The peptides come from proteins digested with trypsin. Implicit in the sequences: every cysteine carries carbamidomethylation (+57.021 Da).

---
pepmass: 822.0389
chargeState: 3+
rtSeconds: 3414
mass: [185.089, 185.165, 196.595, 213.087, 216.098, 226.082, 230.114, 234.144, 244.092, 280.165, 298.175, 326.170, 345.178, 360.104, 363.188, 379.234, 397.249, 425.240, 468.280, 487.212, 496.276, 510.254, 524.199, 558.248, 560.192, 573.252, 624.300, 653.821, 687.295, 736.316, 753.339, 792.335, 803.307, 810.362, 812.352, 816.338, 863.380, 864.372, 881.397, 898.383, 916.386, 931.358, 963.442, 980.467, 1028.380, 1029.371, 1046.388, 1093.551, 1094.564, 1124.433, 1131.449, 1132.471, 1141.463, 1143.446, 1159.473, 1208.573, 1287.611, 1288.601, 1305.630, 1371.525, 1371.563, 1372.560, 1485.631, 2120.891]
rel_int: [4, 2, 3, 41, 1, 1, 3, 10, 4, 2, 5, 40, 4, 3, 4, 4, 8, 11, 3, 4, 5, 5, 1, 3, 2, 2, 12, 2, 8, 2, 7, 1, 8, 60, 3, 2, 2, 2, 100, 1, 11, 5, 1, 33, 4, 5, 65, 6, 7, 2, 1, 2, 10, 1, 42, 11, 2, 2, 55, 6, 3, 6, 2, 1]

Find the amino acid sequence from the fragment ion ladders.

The neutral mass is 2463.095 Da for the 3+ precursor at m/z 822.0389.

y ladder, read from the C-terminal end, beginning with water plus a proton (19.018):
y2 234.144: +215.126 = a gap that fits K + S (order open)
y3 363.188: +129.044 = E
y4 510.254: +147.066 = F
y5 624.300: +114.046 = N
y6 753.339: +129.039 = E
y7 810.362: +57.023 = G
y8 881.397: +71.035 = A
y9 980.467: +99.070 = V
y10 1093.551: +113.084 = L/I
y11 1208.573: +115.022 = D
y12 1305.630: +97.057 = P
Subtracting the last y ion from MH+: 1158.47 = unidentified residues

Here is the b series, read from the N-terminus and starting from a proton (1.007):
b2 244.092: +243.085 = a gap that fits D + Q, or E + N, or G + W (order open)
b4 487.212: +243.120 = a gap that fits D + K, or G + W, or R + S (order open)
b5 558.248: +71.036 = A
b6 687.295: +129.047 = E
b7 816.338: +129.043 = E
b8 931.358: +115.020 = D
b9 1046.388: +115.030 = D
b10 1159.473: +113.085 = L/I
b12 1371.563: +212.090 = a gap that fits D + P (order open)

Putting the steps together: [gap 243.085][gap 243.120]AEEDDLPDLVAGENFE[gap 215.126]. This is not a full sequence. Each L may be isoleucine.

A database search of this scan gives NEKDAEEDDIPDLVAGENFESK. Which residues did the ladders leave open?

243.085 Da is NE, whose residues add up to 243.086.
243.120 Da is KD, whose residues add up to 243.122.
215.126 Da is SK, whose residues add up to 215.127.
Total: 2463.093 Da calculated, 2463.095 Da from the precursor.

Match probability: 99%
Peak identities:
  234.144 y2
  363.188 y3
  510.254 y4
  624.300 y5
  753.339 y6
  810.362 y7
  881.397 y8
  980.467 y9
  1093.551 y10
  1208.573 y11
  1305.630 y12
  244.092 b2
  487.212 b4
  558.248 b5
  687.295 b6
  816.338 b7
  931.358 b8
  1046.388 b9
  1159.473 b10
  1371.563 b12
  345.178 y3-H2O
  736.316 y6-NH3
  863.380 y8-H2O
  864.372 y8-NH3
  963.442 y9-NH3
  1287.611 y12-H2O
  1288.601 y12-NH3
  226.082 b2-H2O
  1028.380 b9-H2O
  1029.371 b9-NH3
  1141.463 b10-H2O
  216.098 a2
  213.087 int(PD)
  326.170 int(DIP)
  360.104 int(EDD)
  425.240 int(PDLV)
  496.276 int(PDLVA)
  1094.564 y10 13C